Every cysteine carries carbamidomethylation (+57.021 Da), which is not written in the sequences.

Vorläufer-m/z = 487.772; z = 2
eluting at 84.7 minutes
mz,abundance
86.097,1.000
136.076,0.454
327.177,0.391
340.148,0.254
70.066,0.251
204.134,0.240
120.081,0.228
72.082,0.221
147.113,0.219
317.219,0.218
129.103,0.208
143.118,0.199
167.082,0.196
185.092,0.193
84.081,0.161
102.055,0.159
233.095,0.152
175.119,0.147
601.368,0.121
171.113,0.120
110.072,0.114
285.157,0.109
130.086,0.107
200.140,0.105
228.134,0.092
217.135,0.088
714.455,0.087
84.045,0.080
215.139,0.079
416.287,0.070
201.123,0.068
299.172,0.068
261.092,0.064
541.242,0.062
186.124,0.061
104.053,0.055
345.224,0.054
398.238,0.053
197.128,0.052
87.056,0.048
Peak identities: 147.113 = y1; 204.134 = y2; 317.219 = y3; 416.287 = y4; 601.368 = y6; 714.455 = y7; 261.092 = b2; 129.103 = y1-H2O; 130.086 = y1-NH3; 186.124 = y2-H2O; 541.242 = b5-H2O; 102.055 = a1; 233.095 = a2; 143.118 = int. AV-CO; 171.113 = int. AV; 200.140 = int. IN-CO; 228.134 = int. IN; 285.157 = int. NAV; 299.172 = int. INA; 398.238 = int. INAV; 72.082 = imm V; 84.045 = imm E-H2O; 84.081 = imm K-NH3; 86.097 = imm L/I; 87.056 = imm N; 104.053 = imm M
What it could be: {"EMINAVLGK": 0.99}
Modifications: none
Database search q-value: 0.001
From protein: Dynactin subunit 1 (dnc-1, E2JKZ0)
Species: Caenorhabditis elegans

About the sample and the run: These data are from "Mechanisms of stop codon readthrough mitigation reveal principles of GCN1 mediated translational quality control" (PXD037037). Species in the dataset: Caenorhabditis elegans and Homo sapiens. Peptides were produced with trypsin as the protease. The fragmentation method was HCD, and the measurements were made on Q Exactive HF.